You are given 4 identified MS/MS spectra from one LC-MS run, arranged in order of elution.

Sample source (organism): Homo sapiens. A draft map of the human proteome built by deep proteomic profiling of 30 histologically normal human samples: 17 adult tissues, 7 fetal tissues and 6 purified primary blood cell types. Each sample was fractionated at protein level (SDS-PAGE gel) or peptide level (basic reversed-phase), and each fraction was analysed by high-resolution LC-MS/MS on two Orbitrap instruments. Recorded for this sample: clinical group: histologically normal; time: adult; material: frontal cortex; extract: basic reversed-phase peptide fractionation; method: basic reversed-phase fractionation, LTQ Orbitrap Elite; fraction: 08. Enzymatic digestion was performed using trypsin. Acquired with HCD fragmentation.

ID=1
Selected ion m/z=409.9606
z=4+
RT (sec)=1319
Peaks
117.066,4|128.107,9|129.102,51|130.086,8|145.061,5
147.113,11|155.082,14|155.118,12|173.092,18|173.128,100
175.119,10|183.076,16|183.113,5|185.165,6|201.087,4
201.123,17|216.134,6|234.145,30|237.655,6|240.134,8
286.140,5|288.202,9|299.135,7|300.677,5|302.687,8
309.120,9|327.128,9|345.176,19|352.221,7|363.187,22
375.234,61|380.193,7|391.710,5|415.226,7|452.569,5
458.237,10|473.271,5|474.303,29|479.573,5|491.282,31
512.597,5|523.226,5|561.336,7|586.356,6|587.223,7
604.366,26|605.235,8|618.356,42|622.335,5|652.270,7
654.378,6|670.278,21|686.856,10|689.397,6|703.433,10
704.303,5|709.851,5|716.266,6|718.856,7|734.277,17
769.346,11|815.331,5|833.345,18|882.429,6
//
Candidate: TVEM[Oxidation]RDGEVIKESK - very strong
Chemical formula: C67H117N19O26S | Order not fixed by the main ion series: E3-E8
Fragment annotation:
mz,ion
173.128,a2
129.102,y1-H2O
491.282,y4
234.145,y2
604.366,y5
363.187,y3
345.176,y3-H2O
173.092,y3-H2O(2+)
201.123,b2
147.113,y1
703.433,y6
686.856,y12-CH4SO(2+)
130.086,y1-NH3
302.687,y5(2+)
352.221,y6(2+)
718.856,y12(2+)
216.134,y2-H2O
586.356,y5-H2O
709.851,y12-H2O(2+)
473.271,y4-H2O
286.140,GEV internal
479.573,y12(3+)
512.597,y13(3+)
183.113,b2-H2O

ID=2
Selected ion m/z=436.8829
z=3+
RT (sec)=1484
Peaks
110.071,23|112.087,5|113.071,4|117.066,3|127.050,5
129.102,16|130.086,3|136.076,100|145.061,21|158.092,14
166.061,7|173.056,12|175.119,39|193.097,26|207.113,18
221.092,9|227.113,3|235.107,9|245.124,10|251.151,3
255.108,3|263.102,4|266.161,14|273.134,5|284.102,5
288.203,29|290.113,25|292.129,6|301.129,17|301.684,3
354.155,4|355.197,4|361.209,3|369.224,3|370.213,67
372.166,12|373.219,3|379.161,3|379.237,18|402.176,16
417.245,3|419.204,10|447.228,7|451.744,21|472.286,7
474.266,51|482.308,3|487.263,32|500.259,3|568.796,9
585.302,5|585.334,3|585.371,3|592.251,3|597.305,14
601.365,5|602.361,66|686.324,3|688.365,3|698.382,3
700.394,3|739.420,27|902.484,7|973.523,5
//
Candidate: N[Deamidated]GYAYHKGELR - very strong
Chemical formula: C58H85N17O18 | Order not fixed by the main ion series: none
Fragment annotation:
mz,ion
136.076,immonium Y
370.213,y6(2+)
602.361,y5
474.266,y4
175.119,y1
487.263,y8(2+)
288.203,y2
739.420,y6
193.097,GY-CO internal
110.071,immonium H
451.744,y7(2+)
145.061,a2
207.113,YA-CO internal
301.129,YH internal
266.161,HK internal
158.092,y1-NH3
597.305,y10(2+)
173.056,b2
372.166,AYH internal
235.107,YA internal
221.092,GY internal
568.796,y9(2+)
902.484,y7
292.129,GYA internal
112.087,immonium R-NH3
273.134,YH-CO internal
973.523,y8
500.259,AYHK internal
585.334,y5-NH3
417.245,y3
301.684,y5(2+)
361.209,y6-H2O(2+)

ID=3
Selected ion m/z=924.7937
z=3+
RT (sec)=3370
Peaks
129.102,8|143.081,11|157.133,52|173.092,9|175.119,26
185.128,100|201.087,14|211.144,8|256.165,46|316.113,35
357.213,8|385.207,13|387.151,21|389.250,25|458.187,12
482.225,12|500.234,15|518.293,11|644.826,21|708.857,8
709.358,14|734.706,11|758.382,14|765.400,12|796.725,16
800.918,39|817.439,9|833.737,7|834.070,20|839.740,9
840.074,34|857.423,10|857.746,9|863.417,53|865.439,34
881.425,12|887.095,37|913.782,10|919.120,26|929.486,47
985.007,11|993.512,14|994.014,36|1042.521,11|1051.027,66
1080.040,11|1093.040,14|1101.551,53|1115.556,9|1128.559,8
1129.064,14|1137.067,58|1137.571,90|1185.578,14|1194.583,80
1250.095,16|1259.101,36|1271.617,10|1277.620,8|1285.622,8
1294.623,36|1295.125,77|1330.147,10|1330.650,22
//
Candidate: LAAEDATNEKQ[Deamidated]ALQGEREGLEETLR - strong
Chemical formula: C114H190N34O46 | Order not fixed by the main ion series: G15-E18, G19-E21, T23-L24
Fragment annotation:
mz,ion
185.128,b2
1137.571,y20(2+) 13C
1194.583,y21(2+)
1295.125,y23(2+) 13C
1051.027,y18(2+)
1137.067,y20(2+)
863.417,y23(3+)
1101.551,y19(2+)
157.133,a2
929.486,y16(2+)
256.165,b3
800.918,y14(2+)
887.095,y24(3+)
994.014,y17(2+)
1259.101,y22(2+)
1294.623,y23(2+)
316.113,AED internal
865.439,y15(2+)
175.119,y1
919.120,prec-NH3(3+)
389.250,y3
1330.650,y24(2+) 13C
387.151,AAED internal
644.826,y11(2+)
1250.095,y22-H2O(2+)
500.234,b5
201.087,AE internal
709.358,y12(2+) 13C
1185.578,y21-H2O(2+)
1093.040,y19-NH3(2+)
1129.064,y20-NH3(2+) 13C
385.207,b4
482.225,b5-H2O
765.400,y13(2+)
143.081,AA internal
1042.521,y18-NH3(2+)
985.007,y17-H2O(2+)
518.293,y4
1330.147,y24(2+)
1271.617,y11-NH3
173.092,AT internal
839.740,y22(3+)
817.439,y7
708.857,y12(2+)
1128.559,y20-NH3(2+)
357.213,a4
1285.622,y23-H2O(2+)

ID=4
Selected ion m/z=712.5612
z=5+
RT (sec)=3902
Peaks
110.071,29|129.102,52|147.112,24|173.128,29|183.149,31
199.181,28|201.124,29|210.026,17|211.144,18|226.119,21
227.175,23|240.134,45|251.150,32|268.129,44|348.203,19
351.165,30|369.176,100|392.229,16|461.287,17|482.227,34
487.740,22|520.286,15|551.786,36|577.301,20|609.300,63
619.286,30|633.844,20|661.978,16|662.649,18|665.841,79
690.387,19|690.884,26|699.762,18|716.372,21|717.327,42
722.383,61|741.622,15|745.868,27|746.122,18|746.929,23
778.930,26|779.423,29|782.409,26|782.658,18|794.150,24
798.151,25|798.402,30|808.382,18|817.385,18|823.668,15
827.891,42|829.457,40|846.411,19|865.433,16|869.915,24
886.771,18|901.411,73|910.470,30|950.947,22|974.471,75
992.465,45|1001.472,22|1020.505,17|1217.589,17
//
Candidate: QGVTPLHLASQEGHTDMVTLLLDKGANIHM[Oxidation]STK - strong
Chemical formula: C152H252N44O50S2 | Order not fixed by the main ion series: Q1-V18, G25-A26, N27-I28, M30-T32
Fragment annotation:
mz,ion
369.176,b4-NH3
665.841,y12(2+)
974.471,y9
609.300,y11(2+)
722.383,y13(2+)
129.102,y1-H2O
268.129,b3-NH3
827.891,b16-NH3(2+)
829.457,y15(2+)
551.786,y10(2+)
482.227,y4
910.470,y9-CH4SO
619.286,y5
110.071,immonium H
782.409,y7-CH4SO
690.884,y13-CH4SO(2+) 13C
778.930,y14(2+)
147.112,y1
746.929,y14-CH4SO(2+)
487.740,y9(2+)
716.372,b7-NH3
633.844,y12-CH4SO(2+)
577.301,y11-CH4SO(2+)
690.387,y13-CH4SO(2+)
846.411,y7
348.203,PLH internal
699.762,prec-CH4SO(5+)
1217.589,y11
461.287,PLHL internal